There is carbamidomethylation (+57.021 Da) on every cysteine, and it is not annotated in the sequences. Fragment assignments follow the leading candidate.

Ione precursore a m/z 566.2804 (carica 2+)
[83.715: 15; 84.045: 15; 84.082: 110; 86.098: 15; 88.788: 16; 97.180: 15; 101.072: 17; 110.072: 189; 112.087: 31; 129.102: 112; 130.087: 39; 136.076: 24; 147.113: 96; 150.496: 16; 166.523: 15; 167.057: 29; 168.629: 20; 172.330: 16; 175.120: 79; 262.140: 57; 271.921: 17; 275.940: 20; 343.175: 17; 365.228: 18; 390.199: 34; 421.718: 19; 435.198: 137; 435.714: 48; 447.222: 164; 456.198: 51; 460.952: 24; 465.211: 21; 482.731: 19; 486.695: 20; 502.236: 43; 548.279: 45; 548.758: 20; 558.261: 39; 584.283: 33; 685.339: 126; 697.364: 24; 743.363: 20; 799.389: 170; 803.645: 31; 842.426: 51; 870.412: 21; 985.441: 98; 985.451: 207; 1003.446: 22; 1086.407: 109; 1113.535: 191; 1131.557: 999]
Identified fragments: imm K-17 at 84.082 | imm L/I at 86.098 | imm H at 110.072 | imm R-17 at 112.087 | y(1)-18 at 129.102 | y(1)-17 at 130.087 | imm Y at 136.076 | y(1) at 147.113 | y(2) at 262.140 | b(5)^2 at 343.175 | y(4) at 390.199 | b(3) at 435.198 | b(8)^2 at 435.714 | y(5) at 447.222 | b(4) at 548.279 | y(6) at 584.283 | b(5) at 685.339 | y(7) at 697.364 | b(7) at 799.389 | a(8) at 842.426 | b(8) at 870.412 | b(9) at 985.451 | p at 1131.557
Proposed peptides:
- RYDIHGGADK: very high
Share of listed intensity explained: 73%
Protein: Uncharacterized protein (HWQ14_14685, A0A7H8UG53)
Position in protein: 229-238
Species: Enterobacter cloacae
Measured neutral mass: 1130.546 Da
Order taken from the database: R1-D3

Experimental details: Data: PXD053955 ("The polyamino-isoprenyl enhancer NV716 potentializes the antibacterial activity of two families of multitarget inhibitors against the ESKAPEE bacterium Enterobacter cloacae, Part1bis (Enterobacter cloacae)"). Material from Enterobacter cloacae was analysed. Recorded for this sample: strain: ATCC 23355; material: cell lysate; extract: streptavidin enrichment of click-labelled proteins. Cleavage enzyme: trypsin. The instrument in this experiment was Q Exactive Plus. Charge deconvolution was applied to those fragments whose charge was readable.